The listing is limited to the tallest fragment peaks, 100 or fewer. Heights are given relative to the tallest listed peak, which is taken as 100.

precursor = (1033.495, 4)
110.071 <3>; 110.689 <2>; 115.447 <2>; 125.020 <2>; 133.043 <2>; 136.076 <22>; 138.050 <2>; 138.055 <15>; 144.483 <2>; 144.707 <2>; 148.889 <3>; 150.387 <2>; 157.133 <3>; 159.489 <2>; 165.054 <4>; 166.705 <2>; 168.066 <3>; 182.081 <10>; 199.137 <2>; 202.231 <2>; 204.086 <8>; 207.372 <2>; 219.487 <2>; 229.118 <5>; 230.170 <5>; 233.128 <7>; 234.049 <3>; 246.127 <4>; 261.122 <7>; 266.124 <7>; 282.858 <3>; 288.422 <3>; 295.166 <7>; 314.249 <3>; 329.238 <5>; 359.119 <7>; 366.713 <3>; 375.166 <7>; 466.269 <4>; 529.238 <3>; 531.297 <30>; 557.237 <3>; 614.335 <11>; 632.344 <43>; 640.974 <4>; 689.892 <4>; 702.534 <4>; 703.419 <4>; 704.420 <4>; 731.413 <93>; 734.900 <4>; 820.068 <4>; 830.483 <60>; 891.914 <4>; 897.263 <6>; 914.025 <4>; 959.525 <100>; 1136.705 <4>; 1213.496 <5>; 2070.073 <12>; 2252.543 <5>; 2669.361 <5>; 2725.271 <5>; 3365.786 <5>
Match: [TMT6plex]-VSDTVVEPYNATLSVHQLVENTDETYC[Carbamidomethyl]IDNEALY (fairly high)
Modifications: a TMT 6/10/11-plex tag on the N-terminus and carbamidomethylation on C27
Formula: C177[13C]4H277N42[15N]O65S
Calculated monoisotopic mass: 4129.9517 Da
Intensity explained: 74%
Observed mass: 4129.951 Da
Cleavage: one end was not made by the enzyme
Peak identities:
mz,ion
182.081,y1+ +Y
295.166,y2+ +L
329.238,b1+ +[TMT6plex]-V
531.297,b3+ +SD
632.344,b4+ +T
731.413,b5+ +V
830.483,b6+ +V
959.525,b7+ +E
2070.073,b17+
614.335,b4-H2O+
703.419,a5+
229.118,internal VE
233.128,internal PY-CO
261.122,internal PY
266.124,internal HQ
359.119,internal DNE
375.166,internal PYN
110.071,Imm-H
133.043,Imm-C(cam)
136.076,Imm-Y
230.170,tag ion

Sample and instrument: The sample was obtained from Homo sapiens. Sample conditions: strain: hiPSC-derived retinal pigment epithelium (from IMR-90 fibroblast iPSCs); material: cells. The peptides result from digestion with trypsin. Analysis was carried out on Q Exactive. Note that fragments of known charge are reported as if singly charged.